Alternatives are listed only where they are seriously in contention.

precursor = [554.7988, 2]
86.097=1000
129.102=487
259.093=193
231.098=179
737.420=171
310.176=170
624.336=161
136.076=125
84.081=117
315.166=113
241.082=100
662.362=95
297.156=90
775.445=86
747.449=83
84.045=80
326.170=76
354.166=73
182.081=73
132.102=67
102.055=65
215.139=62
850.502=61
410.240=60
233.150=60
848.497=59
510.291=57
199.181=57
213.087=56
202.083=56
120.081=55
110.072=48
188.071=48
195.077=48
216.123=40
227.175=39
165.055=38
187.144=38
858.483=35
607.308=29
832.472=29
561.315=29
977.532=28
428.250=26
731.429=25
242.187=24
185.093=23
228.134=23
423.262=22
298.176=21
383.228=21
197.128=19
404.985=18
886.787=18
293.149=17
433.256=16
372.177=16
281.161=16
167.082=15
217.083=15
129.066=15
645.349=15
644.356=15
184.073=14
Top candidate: EEILNSLKY
Conf.: 99%
Theoretical neutral mass: 1107.5812 Da
Mass error: +1.7 ppm
Matched peaks:
86.097=1000 <immonium L/I>
129.102=487 <?>
259.093=193 <b2>
231.098=179 <a2>
737.420=171 <y6>
310.176=170 <y2>
624.336=161 <y5>
136.076=125 <immonium Y>
84.081=117 <immonium K-NH3>
315.166=113 <internal-LNS>
241.082=100 <b2-H2O>
662.362=95 <?>
297.156=90 <internal-LNS-H2O>
775.445=86 <?>
747.449=83 <?>
84.045=80 <immonium E-H2O>
326.170=76 <?>
354.166=73 <b3-H2O>
182.081=73 <y1>
132.102=67 <?>
102.055=65 <a1>
215.139=62 <?>
850.502=61 <y7>
410.240=60 <?>
233.150=60 <?>
848.497=59 <?>
510.291=57 <y4>
199.181=57 <internal-IL-CO>
213.087=56 <?>
202.083=56 <internal-NS>
120.081=55 <?>
110.072=48 <?>
188.071=48 <?>
195.077=48 <?>
216.123=40 <?>
227.175=39 <internal-IL>
165.055=38 <?>
187.144=38 <?>
858.483=35 <?>
607.308=29 <y5-NH3>
832.472=29 <?>
561.315=29 <?>
977.532=28 <?>
428.250=26 <internal-ILNS>
731.429=25 <?>
242.187=24 <internal-LK>
185.093=23 <?>
228.134=23 <internal-LN>
423.262=22 <y3>
298.176=21 <?>
383.228=21 <?>
197.128=19 <?>
404.985=18 <?>
886.787=18 <?>
293.149=17 <y2-NH3>
433.256=16 <?>
372.177=16 <b3>
281.161=16 <?>
167.082=15 <?>
217.083=15 <?>
129.066=15 <?>
645.349=15 <?>
644.356=15 <?>
184.073=14 <internal-NS-H2O>
Another precursor seems to contribute: RYLQTLTTI, charge 2, m/z 554.82; its peaks: 132.102 y1, 233.150 y2, 433.256 b3, 561.315 b4, 662.362 b5, 775.445 b6

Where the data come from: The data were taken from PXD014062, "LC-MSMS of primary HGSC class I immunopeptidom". The biological material was derived from Homo sapiens. Recorded for this sample: material: ovarian tumor tissue; clinical group: high-grade serous ovarian carcinoma; extract: MHC class I immunoprecipitated peptides (W6/32). The peptides were measured without protease digestion. Instrument of acquisition: Q Exactive HF.